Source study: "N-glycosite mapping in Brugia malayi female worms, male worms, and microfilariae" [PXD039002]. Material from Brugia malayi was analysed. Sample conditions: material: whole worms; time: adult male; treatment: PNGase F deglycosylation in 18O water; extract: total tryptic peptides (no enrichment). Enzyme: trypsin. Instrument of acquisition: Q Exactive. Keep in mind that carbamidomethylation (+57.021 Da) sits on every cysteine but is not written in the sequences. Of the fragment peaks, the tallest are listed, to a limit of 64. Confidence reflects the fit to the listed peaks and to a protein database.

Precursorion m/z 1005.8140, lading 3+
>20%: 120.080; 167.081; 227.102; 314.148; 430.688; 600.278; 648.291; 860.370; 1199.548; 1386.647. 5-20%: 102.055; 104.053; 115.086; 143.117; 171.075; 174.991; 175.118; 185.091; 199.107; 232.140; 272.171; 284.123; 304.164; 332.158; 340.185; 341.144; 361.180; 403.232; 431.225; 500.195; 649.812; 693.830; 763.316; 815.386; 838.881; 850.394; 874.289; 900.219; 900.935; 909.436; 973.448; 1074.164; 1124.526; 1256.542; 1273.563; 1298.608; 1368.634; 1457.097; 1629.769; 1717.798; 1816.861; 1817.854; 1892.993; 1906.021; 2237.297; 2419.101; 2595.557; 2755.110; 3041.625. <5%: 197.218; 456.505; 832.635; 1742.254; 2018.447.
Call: GLEGGPENSTISMLPSFVPELPN(+0.98)GTEEGR
Confidence in the match: 90%
Mass error: +0.8 ppm; Share of listed intensity explained: 81%; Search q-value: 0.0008; Protein: Hexokinase (Bm4678, A0A0K0JFP3); Species: Brugia malayi; Precursor neutral mass: 3014.420 Da
Peak identities:
102.06,imm. E
104.05,imm. M
120.08,imm. F
143.12,a2
167.08,int(PS-H2O)
175.12,y1
185.09,int(PS)
199.11,int(PE-CO)
227.10,int(PE)
232.14,y2
284.12,int(GPE)
314.15,int(PSF-H2O)
332.16,int(PSF)
340.19,int(PEL)
341.14,int(PEN)
361.18,y3
430.69,y8(2+)
431.23,int(PSFV)
500.20,int(PN(+0.98)GTE)
600.28,y11(2+)
648.29,y6
649.81,y12(2+)
763.32,y7
815.39,y15(2+)
860.37,y8
973.45,y9
1124.53,b12-H2O
1199.55,y11
1256.54,b13-NH3
1273.56,b13
1298.61,y12
1368.63,b14-H2O
1386.65,b14
1629.77,y15
1717.80,b17
1816.86,b18
1817.85,b18 M+1